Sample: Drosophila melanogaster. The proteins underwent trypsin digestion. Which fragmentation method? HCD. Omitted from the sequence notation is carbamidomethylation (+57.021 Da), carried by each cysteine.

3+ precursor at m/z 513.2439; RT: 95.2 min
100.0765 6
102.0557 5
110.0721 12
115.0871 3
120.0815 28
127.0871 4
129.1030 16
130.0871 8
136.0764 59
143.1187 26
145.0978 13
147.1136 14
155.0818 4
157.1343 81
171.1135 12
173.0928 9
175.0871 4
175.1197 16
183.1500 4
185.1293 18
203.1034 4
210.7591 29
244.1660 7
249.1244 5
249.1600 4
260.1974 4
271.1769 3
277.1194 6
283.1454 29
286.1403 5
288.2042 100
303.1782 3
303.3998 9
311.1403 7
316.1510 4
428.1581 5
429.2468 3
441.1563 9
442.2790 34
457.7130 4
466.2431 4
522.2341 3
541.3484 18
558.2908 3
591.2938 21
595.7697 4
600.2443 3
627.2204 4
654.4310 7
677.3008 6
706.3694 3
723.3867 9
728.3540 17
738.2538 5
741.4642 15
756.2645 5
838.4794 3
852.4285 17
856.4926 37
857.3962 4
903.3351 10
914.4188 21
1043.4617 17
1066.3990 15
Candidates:
1. AIYFEGEHGMDIR (99%)
Chemical formula: C68H100N18O21S; Theoretical neutral mass: 1536.7031 Da; Matched intensity: 55%; Cleavages seen: 9 of 12; From protein: Elongation factor G, mitochondrial (mEFG1, Q9VM33); Location: 218-230; Organism: Drosophila melanogaster; Neutral mass: 1536.710 Da; Order not fixed by the main ion series: A1-I2, G9-D11
Peak labels:
102.0557  immonium E
110.0721  immonium H
120.0815  immonium F
136.0764  immonium Y
157.1343  a2
175.1197  y1
185.1293  b2
249.1244  internal FE-CO
271.1769  y2-NH3
277.1194  internal FE
283.1454  internal YF-CO
288.2042  y2
311.1403  internal YF
441.1563  internal HGMD
457.7130  y8++
522.2341  y9++
591.2938  y5
595.7697  y10++
677.3008  y11++
728.3540  y6
857.3962  y7
914.4188  y8
1043.4617  y9
Likely co-fragmented peptide: AVDSLVPIGR (2+), giving b2 171.1135, b3 286.1403, y4 442.2790, y5 541.3484, y6 654.4310, y7 741.4642, y8 856.4926